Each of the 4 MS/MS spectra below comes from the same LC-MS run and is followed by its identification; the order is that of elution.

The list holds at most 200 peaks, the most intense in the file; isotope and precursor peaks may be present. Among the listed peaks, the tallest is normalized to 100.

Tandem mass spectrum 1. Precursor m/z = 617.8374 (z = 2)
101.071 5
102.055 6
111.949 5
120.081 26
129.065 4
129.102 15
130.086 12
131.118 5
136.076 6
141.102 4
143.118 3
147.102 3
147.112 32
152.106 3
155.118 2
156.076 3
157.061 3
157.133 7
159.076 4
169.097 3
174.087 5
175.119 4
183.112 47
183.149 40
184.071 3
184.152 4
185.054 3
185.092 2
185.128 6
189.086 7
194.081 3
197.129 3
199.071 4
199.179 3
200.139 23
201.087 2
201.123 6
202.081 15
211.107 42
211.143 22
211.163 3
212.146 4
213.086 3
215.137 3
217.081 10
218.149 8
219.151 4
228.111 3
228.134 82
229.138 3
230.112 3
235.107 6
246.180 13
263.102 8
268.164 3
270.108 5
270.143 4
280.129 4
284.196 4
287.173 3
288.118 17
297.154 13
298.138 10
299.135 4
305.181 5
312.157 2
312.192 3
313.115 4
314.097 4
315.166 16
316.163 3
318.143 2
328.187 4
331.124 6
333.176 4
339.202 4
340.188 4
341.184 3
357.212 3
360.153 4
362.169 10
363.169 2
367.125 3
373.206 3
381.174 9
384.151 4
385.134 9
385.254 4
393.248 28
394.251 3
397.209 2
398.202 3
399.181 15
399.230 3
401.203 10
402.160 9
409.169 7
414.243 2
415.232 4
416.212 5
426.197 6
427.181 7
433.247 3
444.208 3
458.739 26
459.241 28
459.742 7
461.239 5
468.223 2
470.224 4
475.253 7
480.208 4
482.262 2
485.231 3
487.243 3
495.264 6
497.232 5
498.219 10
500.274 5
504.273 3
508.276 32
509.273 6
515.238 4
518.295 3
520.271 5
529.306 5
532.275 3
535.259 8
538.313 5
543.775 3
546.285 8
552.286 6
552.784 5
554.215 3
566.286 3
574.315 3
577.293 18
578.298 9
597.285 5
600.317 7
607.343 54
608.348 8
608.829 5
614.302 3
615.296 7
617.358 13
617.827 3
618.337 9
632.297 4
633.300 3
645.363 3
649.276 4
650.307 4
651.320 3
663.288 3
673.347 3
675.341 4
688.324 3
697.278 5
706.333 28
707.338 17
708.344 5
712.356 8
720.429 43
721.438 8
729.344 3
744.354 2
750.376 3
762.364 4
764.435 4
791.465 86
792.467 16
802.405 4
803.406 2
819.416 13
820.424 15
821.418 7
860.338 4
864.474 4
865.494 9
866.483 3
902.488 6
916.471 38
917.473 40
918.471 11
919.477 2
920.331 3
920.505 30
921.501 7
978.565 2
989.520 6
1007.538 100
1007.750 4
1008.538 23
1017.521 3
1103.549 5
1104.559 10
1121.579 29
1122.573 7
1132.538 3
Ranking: {"LNSEAIVDFVK": "99%"}
Precursor error: -0.2 ppm | Intensity explained: 54% | Protein: SEC7 domain-containing protein (AXG93_2637s1050, A0A176VEI4) | Position in protein: 1249-1259 | Neutral mass: 1233.660 Da | Residues whose order the peaks leave open: none
What each peak is:
immonium E: 102.055
immonium F: 120.081
y(1)-H2O: 129.102
y(1)-NH3: 130.086
y(1): 147.112
int AI-CO: 157.133
int NS-CO: 174.087
int NS-H2O: 184.071
int AI: 185.128
int SE-CO: 189.086
int SE-H2O: 199.071
a(2): 200.139
int EA: 201.087
int NS: 202.081
b(2)-NH3: 211.107
int SE: 217.081
b(2): 228.134
b(2) isotope: 229.138
int DF-CO: 235.107
y(2): 246.180
int DF: 263.102
int SEA-H2O: 270.108
int AIV: 284.196
a(3): 287.173
int SEA: 288.118
b(3)-H2O: 297.154
b(3)-NH3: 298.138
int NSE-H2O: 313.115
b(3): 315.166
int IVD: 328.187
int NSE: 331.124
int VDF: 362.169
int VDF isotope: 363.169
y(3): 393.248
y(3) isotope: 394.251
int SEAI: 401.203
int NSEA: 402.160
a(4): 416.212
b(4)-H2O: 426.197
b(4)-NH3: 427.181
b(4): 444.208
int VDFV: 461.239
int IVDF: 475.253
y(9)-H2O(2+): 495.264
b(5)-H2O: 497.232
b(5)-NH3: 498.219
y(9)(2+): 504.273
y(4): 508.276
y(10)-H2O(2+): 552.286
y(10)-H2O(2+) isotope: 552.784
y(5): 607.343
y(5) isotope: 608.348
precursor-H2O(2+): 608.829
y(6): 720.429
y(6) isotope: 721.438
y(7): 791.465
y(7) isotope: 792.467
y(8)-H2O: 902.488
y(8): 920.505
y(8) isotope: 921.501
y(9)-H2O: 989.520
y(9): 1007.538
y(9) isotope: 1008.538
y(10)-NH3: 1104.559
y(10): 1121.579
y(10) isotope: 1122.573

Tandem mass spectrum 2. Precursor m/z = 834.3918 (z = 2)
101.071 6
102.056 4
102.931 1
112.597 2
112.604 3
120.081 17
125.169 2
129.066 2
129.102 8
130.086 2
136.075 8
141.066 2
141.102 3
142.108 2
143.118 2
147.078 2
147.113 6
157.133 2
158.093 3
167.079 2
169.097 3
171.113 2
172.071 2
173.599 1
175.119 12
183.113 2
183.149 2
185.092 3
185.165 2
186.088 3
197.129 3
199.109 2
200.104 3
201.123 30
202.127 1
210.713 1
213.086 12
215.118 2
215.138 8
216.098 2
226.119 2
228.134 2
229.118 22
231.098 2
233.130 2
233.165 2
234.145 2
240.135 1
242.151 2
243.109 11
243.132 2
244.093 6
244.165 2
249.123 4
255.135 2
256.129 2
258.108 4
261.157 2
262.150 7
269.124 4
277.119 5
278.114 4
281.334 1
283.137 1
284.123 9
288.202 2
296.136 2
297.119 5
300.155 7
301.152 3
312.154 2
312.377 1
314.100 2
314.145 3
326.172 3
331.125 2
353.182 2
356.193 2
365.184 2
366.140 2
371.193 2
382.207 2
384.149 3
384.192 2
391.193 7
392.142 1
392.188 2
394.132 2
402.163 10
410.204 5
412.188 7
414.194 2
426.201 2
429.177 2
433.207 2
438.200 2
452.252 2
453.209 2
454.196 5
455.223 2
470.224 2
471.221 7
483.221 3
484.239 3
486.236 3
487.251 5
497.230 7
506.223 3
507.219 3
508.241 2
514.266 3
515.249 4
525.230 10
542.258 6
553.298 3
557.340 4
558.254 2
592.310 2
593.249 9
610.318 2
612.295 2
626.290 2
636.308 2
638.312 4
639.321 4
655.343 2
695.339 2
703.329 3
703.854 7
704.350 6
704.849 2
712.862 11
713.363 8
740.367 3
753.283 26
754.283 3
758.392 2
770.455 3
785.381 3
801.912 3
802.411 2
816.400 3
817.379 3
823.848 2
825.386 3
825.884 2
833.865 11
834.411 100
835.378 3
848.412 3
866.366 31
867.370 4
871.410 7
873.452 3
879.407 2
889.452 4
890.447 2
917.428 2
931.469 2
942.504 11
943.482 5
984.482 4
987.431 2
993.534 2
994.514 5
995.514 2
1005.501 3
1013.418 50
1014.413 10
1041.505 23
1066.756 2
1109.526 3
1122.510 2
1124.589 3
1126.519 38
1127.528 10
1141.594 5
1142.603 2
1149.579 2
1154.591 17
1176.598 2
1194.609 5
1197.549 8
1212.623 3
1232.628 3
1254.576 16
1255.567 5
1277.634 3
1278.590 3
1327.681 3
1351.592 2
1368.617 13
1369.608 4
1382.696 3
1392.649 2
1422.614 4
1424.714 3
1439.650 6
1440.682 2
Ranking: {"DIANGALFLC[Carbamidomethyl]SDESR": "99%"}
Precursor error: +4.2 ppm | Intensity explained: 35% | Protein: Uncharacterized protein (AXG93_313s1050, A0A176VD22) | Position in protein: 258-272 | Neutral mass: 1666.769 Da | Residues whose order the peaks leave open: D1-I2
What each peak is:
int GA-CO: 101.071
immonium E: 102.056
immonium F: 120.081
int GA: 129.066
y(1)-NH3: 158.093
int NG: 172.071
y(1): 175.119
int AN: 186.088
a(2): 201.123
a(2) isotope: 202.127
b(2): 229.118
int LF-CO: 233.165
int GAL: 242.151
int ANG: 243.109
int LF: 261.157
y(2): 262.150
b(3): 300.155
int ANGA: 314.145
int IANG: 356.193
y(3): 391.193
b(4): 414.194
b(5)-H2O: 453.209
b(5)-NH3: 454.196
b(5): 471.221
y(4): 506.223
y(8)(2+): 507.219
b(6)-NH3: 525.230
b(6): 542.258
y(5): 593.249
b(7)-NH3: 638.312
b(7): 655.343
y(6): 753.283
y(6) isotope: 754.283
b(8)-NH3: 785.381
precursor-H2O(2+): 825.386
precursor-H2O(2+) isotope: 825.884
y(7): 866.366
y(7) isotope: 867.370
y(9): 1126.519
y(9) isotope: 1127.528
y(10): 1197.549
y(11): 1254.576
y(12)-NH3: 1351.592
y(12): 1368.617
y(13)-NH3: 1422.614
y(13): 1439.650

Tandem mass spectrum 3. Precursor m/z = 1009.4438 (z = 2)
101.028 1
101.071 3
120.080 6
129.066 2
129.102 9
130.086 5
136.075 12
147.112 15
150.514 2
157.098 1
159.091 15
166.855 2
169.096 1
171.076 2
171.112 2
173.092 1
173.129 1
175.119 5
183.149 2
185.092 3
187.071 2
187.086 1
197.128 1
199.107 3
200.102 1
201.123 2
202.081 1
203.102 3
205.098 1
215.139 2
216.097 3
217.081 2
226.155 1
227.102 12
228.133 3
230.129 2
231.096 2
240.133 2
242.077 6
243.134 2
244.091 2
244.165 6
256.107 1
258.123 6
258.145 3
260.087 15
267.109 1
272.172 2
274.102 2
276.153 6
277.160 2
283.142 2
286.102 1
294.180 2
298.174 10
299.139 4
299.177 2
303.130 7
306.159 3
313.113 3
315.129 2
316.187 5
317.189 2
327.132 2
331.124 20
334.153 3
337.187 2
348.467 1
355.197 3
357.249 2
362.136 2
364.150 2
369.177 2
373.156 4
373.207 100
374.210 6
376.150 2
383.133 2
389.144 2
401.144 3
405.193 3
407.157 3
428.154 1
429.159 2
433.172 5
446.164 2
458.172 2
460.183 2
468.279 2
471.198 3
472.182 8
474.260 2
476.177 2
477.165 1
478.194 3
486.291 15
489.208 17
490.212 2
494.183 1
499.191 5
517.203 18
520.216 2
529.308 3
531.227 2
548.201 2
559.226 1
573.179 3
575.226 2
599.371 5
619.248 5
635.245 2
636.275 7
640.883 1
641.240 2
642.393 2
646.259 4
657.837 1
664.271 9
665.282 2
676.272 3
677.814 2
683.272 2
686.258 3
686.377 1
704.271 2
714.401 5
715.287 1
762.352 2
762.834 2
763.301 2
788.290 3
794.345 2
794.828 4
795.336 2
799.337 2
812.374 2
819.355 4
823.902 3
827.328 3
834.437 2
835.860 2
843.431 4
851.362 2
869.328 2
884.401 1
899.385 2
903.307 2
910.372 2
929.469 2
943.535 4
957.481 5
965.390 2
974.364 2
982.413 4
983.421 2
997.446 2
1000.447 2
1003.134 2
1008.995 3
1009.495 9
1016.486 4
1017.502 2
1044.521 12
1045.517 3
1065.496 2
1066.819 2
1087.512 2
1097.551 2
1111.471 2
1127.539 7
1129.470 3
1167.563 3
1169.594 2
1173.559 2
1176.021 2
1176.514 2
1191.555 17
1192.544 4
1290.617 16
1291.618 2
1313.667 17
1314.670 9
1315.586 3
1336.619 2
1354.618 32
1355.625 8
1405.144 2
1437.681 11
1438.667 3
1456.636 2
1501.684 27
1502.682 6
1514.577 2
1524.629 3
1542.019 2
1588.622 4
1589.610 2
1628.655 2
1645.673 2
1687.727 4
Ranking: {"GSDAWFYM[Oxidation]SNEDLLPEK": "99%"}
Precursor error: -2.2 ppm | Intensity explained: 60% | Neutral mass: 2016.873 Da | Residues whose order the peaks leave open: G1-D3, N10-E11
What each peak is:
immonium F: 120.080
y(1)-H2O: 129.102
y(1)-NH3: 130.086
immonium Y: 136.075
y(1): 147.112
immonium W: 159.091
int DA: 187.071
int PE-CO: 199.107
int SN: 202.081
int NE-CO: 216.097
int PE: 227.102
int AW-CO: 230.129
b(3)-H2O: 242.077
int NE: 244.091
int AW: 258.123
y(2)-H2O: 258.145
b(3): 260.087
int SDA: 274.102
y(2): 276.153
y(2) isotope: 277.160
a(4): 303.130
int WF-CO: 306.159
b(4)-H2O: 313.113
b(4): 331.124
int WF: 334.153
y(3)-H2O: 355.197
y(3): 373.207
y(3) isotope: 374.210
int AWF: 405.193
int FYM[Oxidation]: 458.172
int SDAW: 460.183
y(4)-H2O: 468.279
y(4): 486.291
a(5): 489.208
a(5) isotope: 490.212
b(5)-H2O: 499.191
b(5): 517.203
int DAWF: 520.216
y(5): 599.371
a(6): 636.275
b(6)-H2O: 646.259
b(6): 664.271
y(11)(2+): 677.814
y(6): 714.401
a(7): 799.337
b(7): 827.328
b(8)-CH4SO: 910.372
y(8): 957.481
b(8): 974.364
precursor-H2O(2+): 1000.447
y(9): 1044.521
y(9) isotope: 1045.517
y(10): 1191.555
y(11)-CH4SO: 1290.617
y(11)-CH4SO isotope: 1291.618
y(11): 1354.618
y(11) isotope: 1355.625
y(12)-CH4SO: 1437.681
y(12): 1501.684
y(12) isotope: 1502.682
b(13)-H2O: 1514.577
b(14)-NH3: 1628.655
b(14): 1645.673

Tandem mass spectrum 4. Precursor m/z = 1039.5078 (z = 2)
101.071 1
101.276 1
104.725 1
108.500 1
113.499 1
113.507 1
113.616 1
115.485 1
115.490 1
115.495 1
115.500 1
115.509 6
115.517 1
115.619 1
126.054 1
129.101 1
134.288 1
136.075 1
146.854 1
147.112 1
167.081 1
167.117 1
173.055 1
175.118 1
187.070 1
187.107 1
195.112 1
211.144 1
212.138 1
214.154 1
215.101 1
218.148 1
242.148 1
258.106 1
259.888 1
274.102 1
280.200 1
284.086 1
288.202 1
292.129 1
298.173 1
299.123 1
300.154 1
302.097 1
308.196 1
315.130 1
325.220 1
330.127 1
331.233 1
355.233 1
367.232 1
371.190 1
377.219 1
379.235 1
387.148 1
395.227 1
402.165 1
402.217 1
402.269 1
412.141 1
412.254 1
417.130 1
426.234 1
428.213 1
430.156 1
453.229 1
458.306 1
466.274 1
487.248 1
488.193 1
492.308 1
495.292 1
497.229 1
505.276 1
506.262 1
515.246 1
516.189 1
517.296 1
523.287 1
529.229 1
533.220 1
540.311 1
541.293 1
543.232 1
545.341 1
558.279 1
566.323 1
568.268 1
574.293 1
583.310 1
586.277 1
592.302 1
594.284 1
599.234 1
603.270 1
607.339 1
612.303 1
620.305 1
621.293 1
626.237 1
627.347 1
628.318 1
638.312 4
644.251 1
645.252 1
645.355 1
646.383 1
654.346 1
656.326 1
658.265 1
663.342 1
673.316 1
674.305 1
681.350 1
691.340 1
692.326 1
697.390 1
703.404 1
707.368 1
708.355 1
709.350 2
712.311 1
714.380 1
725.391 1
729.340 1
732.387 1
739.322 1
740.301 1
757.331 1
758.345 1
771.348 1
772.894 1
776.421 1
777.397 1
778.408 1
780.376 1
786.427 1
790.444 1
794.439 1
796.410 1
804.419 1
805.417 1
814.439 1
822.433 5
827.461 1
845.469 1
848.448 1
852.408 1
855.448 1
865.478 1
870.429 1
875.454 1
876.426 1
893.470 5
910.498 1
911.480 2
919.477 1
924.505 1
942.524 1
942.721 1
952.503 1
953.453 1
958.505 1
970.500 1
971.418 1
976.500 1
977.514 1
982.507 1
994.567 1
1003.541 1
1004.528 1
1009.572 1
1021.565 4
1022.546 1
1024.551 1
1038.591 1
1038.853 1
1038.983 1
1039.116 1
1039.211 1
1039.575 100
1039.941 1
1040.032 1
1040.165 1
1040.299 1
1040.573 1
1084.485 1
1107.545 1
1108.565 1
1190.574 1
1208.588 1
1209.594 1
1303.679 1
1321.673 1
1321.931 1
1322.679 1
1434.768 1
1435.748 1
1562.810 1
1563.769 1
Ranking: {"DVDGEQILTMGESGTSGLLR": "90%"}
Precursor error: +0.6 ppm | Intensity explained: 4% | Neutral mass: 2077.001 Da | Residues whose order the peaks leave open: D1-V2, G17-L18
What each peak is:
immonium Q: 101.071
y(1): 175.118
a(2): 187.107
b(2): 215.101
y(2): 288.202
b(3): 330.127
b(4): 387.148
y(4): 458.306
a(5): 488.193
b(5): 516.189
y(5): 545.341
b(6)-H2O: 626.237
b(6): 644.251
b(6) isotope: 645.252
y(6): 646.383
y(7): 703.404
a(7): 729.340
b(7)-H2O: 739.322
b(7)-NH3: 740.301
b(7): 757.331
y(15)-H2O(2+): 772.894
y(8): 790.444
b(8)-H2O: 852.408
b(8): 870.429
y(9): 919.477
b(9)-H2O: 953.453
y(10)-H2O: 958.505
y(10): 976.500
b(10)-H2O: 1084.485
y(11): 1107.545
y(12)-H2O: 1190.574
y(12): 1208.588
y(12) isotope: 1209.594
y(13)-H2O: 1303.679
y(13): 1321.673
y(13) isotope: 1322.679
y(14): 1434.768
y(15): 1562.810

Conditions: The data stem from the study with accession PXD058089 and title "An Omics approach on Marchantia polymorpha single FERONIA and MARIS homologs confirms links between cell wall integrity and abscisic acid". Sample species: Marchantia polymorpha. The sample: run type: fraction series; material: thallus with rhizoids; pooled conditions: Tak-1, Tak-2, Mpfer-1, Mpmri-1; extract: strong cation exchange fractionation; fraction: SCX fraction 5. The digestion used trypsin. Acquisition: HCD on Q Exactive Plus.